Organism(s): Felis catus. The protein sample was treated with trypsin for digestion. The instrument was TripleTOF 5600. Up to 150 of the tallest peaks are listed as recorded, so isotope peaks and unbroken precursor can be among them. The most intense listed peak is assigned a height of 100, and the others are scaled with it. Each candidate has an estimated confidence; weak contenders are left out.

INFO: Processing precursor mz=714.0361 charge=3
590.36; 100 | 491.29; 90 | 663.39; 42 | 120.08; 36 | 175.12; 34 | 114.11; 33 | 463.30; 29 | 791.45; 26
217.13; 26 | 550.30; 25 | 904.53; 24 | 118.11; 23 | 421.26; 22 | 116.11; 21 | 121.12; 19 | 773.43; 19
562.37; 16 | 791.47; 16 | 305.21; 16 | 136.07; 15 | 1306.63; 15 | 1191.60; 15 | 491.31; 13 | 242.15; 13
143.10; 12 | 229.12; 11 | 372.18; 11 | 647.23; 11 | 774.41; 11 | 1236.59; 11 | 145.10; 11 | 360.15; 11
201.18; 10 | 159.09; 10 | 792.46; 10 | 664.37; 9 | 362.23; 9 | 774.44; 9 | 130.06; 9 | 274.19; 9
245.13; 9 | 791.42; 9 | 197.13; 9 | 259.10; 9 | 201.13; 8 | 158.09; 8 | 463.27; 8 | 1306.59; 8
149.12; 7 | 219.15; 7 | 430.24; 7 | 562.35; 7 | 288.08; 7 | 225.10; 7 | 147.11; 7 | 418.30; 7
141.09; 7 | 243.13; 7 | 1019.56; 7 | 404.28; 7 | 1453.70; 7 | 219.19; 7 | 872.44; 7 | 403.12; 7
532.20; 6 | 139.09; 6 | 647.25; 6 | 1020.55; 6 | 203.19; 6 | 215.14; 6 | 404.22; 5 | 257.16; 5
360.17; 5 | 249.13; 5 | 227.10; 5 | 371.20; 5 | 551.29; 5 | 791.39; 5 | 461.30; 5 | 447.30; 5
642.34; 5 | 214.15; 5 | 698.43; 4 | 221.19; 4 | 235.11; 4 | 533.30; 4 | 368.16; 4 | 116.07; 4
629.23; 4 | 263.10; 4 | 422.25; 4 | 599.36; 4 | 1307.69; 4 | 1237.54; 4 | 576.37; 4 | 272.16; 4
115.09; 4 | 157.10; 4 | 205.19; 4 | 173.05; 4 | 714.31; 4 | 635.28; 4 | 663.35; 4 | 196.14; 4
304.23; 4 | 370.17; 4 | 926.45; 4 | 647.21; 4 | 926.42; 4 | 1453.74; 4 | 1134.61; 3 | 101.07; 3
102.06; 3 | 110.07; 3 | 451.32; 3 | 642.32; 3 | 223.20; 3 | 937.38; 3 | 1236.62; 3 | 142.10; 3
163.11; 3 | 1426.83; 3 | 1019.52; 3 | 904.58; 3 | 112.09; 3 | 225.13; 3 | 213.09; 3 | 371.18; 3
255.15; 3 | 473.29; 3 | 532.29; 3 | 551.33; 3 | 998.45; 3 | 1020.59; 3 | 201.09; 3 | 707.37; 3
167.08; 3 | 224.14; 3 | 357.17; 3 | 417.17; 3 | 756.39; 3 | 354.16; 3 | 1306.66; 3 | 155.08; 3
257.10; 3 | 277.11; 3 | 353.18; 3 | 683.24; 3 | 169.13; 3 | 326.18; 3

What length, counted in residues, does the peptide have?
The peptide has 15 residues.

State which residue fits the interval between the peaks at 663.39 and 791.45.
Observed difference: 128.06. Matching residue: glutamine (Q). Residue mass: 128.06.

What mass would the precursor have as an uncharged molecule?
Mass (neutral) 2139.086 Da, computed as (m/z − 1.00728) × 3.

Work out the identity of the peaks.
immonium Q = 101.07, immonium E = 102.06, immonium R-NH3 = 112.09, reporter = 114.11, reporter = 116.11, reporter = 118.11, reporter = 121.12, y1-NH3 = 158.09, immonium W = 159.09, y1 = 175.12, VP internal = 197.13, IQ-CO internal = 214.15, PF-CO internal = 217.13, FD-CO internal = 235.11, IQ internal = 242.15, PF internal = 245.13, y2-NH3 = 257.16, FD internal = 263.10, y2 = 274.19, DGD internal = 288.08, y3-NH3 = 404.22, y3 = 421.26, a1 = 463.30, b1 = 491.29, PFDGD internal = 532.20, y4-H2O = 532.29, y4 = 550.30, a2 = 562.37, b2 = 590.36, PFDGDD internal = 647.23, y5 = 663.39, y6-H2O = 773.43, y6-NH3 = 774.41, y6-H2O M+1 = 774.44, y6 = 791.45, y7 = 904.53, y8 = 1019.56, y10 = 1191.60, b8 = 1236.59, y11 = 1306.63, y12 = 1453.70

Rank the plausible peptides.
* [iTRAQ8plex]-WVPFDGDDIQLEFVR 99%

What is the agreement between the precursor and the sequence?
Calculated m/z 714.0387 implies an error of -3.7 ppm.

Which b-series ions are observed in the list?
b1, b2 and b8.

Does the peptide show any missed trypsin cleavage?
Count: 0.

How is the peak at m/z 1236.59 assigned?
m/z 1236.59, ion b8, the first 8 residues (WVPFDGDD), charge 1+.